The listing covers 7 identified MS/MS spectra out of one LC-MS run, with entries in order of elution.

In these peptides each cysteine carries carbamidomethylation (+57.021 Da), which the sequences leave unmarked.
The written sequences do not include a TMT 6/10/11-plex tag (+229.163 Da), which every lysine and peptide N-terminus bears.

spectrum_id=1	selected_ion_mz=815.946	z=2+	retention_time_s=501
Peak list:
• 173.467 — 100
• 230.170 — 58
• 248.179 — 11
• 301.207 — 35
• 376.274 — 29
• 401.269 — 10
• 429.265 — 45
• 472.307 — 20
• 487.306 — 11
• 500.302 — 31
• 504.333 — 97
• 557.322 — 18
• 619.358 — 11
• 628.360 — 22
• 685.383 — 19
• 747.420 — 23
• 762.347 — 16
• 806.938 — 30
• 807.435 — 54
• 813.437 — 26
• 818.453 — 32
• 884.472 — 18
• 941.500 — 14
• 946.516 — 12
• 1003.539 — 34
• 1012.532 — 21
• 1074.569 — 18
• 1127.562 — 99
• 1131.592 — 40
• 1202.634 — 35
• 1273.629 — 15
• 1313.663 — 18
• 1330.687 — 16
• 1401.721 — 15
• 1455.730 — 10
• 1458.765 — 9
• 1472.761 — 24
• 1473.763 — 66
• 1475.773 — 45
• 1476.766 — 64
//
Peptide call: AQAGAGQAGADQK (prob. 99%)
Peak labels: 376.274 y1; 504.333 y2; 619.358 y3; 747.420 y5; 818.453 y6; 946.516 y7; 1003.539 y8; 1074.569 y9; 1131.592 y10; 1202.634 y11; 1330.687 y12; 301.207 b1; 429.265 b2; 500.302 b3; 557.322 b4; 628.360 b5; 685.383 b6; 813.437 b7; 884.472 b8; 941.500 b9; 1012.532 b10; 1127.562 b11; 487.306 y2-NH3; 1313.663 y12-NH3; 401.269 a2; 472.307 a3; 806.938 p-H2O++; 807.435 p-NH3++; 230.170 whole tag

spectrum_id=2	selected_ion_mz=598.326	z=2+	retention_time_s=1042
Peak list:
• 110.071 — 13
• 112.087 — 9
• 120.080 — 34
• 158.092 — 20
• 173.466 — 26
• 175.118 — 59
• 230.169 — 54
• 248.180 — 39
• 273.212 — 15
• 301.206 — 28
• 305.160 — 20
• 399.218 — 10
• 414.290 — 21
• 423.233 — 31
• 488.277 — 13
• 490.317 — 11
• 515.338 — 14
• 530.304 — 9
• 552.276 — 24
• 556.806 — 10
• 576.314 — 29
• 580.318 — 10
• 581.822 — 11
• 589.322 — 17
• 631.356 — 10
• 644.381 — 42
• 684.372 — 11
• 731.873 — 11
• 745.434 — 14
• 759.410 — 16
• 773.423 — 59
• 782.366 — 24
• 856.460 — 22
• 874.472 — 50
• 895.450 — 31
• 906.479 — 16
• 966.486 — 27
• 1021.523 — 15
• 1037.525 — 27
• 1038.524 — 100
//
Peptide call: AITEETFR (prob. 99%)
Peak labels: 175.118 y1; 423.233 y3; 552.276 y4; 782.366 y6; 895.450 y7; 301.206 b1; 414.290 b2; 515.338 b3; 644.381 b4; 773.423 b5; 874.472 b6; 158.092 y1-NH3; 305.160 y2-NH3; 856.460 b6-H2O; 273.212 a1; 589.322 p-H2O++; 112.087 R-NH3 immonium; 120.080 F immonium; 230.169 whole tag

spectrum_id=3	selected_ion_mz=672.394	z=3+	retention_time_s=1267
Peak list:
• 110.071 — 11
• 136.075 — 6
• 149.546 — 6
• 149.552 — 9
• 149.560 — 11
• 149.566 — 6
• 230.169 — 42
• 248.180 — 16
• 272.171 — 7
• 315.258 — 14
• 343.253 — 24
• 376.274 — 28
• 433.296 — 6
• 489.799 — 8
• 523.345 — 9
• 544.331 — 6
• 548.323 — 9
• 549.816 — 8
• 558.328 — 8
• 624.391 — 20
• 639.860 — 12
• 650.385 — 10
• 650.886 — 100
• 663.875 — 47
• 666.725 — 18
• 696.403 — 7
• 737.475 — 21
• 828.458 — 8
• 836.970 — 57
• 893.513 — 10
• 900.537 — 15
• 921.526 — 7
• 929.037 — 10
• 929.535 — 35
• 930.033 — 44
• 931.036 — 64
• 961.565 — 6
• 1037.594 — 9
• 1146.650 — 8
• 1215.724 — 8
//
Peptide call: LPGRPVEHYLTFK (prob. 90%)
Peak labels: 376.274 y1; 523.345 y2; 624.391 y3; 737.475 y4; 900.537 y5; 1037.594 y6; 836.970 y12++; 343.253 b1; 489.799 b7++; 558.328 b8++; 639.860 b9++; 696.403 b10++; 828.458 y12-NH3++; 961.565 b7-NH3; 549.816 b8-NH3++; 315.258 a1; 666.725 p-NH3+++; 110.071 H immonium; 136.075 Y immonium; 230.169 whole tag

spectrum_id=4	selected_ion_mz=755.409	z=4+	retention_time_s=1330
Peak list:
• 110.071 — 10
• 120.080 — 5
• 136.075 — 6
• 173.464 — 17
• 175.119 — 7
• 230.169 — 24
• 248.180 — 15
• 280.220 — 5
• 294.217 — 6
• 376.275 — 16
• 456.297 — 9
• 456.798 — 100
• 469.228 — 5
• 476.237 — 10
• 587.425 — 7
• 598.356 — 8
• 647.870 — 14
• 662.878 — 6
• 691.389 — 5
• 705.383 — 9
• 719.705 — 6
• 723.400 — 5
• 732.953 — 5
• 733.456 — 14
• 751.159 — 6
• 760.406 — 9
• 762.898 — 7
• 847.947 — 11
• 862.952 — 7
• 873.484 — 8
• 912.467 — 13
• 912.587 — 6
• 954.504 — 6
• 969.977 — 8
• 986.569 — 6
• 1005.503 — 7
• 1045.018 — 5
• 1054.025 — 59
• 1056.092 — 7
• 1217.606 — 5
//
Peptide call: KPIDPADEGLDDSGVYQDLKR (prob. 90%)
Peak labels: 175.119 y1; 647.870 y9++; 705.383 y10++; 762.898 y11++; 847.947 y13++; 912.467 y14++; 969.977 y15++; 1005.503 y16++; 1054.025 y17++; 587.425 b1; 294.217 b1++; 912.587 b4; 456.798 b4++; 598.356 b7++; 662.878 b8++; 691.389 b9++; 862.952 b12++; 1045.018 y17-H2O++; 751.159 p-NH3++++; 136.075 Y immonium; 230.169 whole tag

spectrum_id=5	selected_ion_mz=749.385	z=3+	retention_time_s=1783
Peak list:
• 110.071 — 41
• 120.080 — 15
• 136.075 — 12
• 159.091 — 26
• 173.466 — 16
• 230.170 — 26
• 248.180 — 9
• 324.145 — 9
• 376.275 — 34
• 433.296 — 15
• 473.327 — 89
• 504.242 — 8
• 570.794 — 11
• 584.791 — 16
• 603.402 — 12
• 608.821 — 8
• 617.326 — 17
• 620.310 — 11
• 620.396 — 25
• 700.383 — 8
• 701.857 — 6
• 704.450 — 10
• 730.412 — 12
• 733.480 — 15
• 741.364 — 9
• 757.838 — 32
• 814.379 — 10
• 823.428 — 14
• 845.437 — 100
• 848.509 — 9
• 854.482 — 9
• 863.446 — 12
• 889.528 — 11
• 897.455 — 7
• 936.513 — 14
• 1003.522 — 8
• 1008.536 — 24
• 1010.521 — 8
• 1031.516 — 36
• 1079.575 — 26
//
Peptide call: QLDNYFQLEEDVM(+15.99)K (prob. 90%)
Peak labels: 376.275 y1; 700.383 b4; 863.446 b5; 1010.521 b6; 845.437 b5-H2O; 120.080 F immonium; 136.075 Y immonium; 230.170 whole tag

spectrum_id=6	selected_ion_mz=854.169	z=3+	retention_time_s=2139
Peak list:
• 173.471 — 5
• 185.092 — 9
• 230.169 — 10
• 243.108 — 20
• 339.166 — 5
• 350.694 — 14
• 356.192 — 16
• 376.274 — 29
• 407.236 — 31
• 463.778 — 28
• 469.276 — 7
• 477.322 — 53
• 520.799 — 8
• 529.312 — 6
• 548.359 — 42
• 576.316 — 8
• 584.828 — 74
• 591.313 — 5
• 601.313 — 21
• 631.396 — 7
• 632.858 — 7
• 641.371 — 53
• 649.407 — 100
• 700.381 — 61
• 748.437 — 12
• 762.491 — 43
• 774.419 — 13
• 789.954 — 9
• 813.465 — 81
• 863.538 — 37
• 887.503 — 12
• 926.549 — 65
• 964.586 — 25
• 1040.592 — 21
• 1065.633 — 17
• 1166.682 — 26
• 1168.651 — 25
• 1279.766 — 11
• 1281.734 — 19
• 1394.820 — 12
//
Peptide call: DGAQVLINQLLTTTTITATK (prob. 99%)
Peak labels: 376.274 y1; 477.322 y2; 548.359 y3; 649.407 y4; 762.491 y5; 863.538 y6; 964.586 y7; 1065.633 y8; 1166.682 y9; 1279.766 y10; 601.313 b4; 700.381 b5; 813.465 b6; 926.549 b7; 1040.592 b8; 1168.651 b9; 1281.734 b10; 1394.820 b11; 631.396 y4-H2O; 243.108 int NQ; 356.192 int INQ; 469.276 int LINQ; 230.169 whole tag

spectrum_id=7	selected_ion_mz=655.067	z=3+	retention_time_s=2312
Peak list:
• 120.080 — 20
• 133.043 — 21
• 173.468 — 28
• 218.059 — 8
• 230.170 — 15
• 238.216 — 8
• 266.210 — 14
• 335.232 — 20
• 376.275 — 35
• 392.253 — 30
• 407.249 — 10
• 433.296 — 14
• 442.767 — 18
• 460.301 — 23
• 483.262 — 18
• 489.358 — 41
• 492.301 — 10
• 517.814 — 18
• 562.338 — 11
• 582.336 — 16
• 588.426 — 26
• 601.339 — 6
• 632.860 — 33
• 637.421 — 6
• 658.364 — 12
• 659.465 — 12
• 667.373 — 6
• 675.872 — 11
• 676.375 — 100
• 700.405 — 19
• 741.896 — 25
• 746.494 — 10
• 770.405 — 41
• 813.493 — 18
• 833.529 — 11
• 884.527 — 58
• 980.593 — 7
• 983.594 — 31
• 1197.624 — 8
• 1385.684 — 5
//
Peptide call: LEEVLAVFSSAVLK (prob. 99%)
Peak labels: 376.275 y1; 489.358 y2; 588.426 y3; 659.465 y4; 746.494 y5; 833.529 y6; 980.593 y7; 601.339 b3; 700.405 b4; 813.493 b5; 884.527 b6; 983.594 b7; 120.080 F immonium; 230.170 whole tag

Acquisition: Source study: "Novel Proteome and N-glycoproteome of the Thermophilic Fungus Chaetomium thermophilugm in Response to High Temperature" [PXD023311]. The specimen is from Thermochaetoides thermophila. Peptides were produced with trypsin as the protease. Setup: Q Exactive Plus, HCD.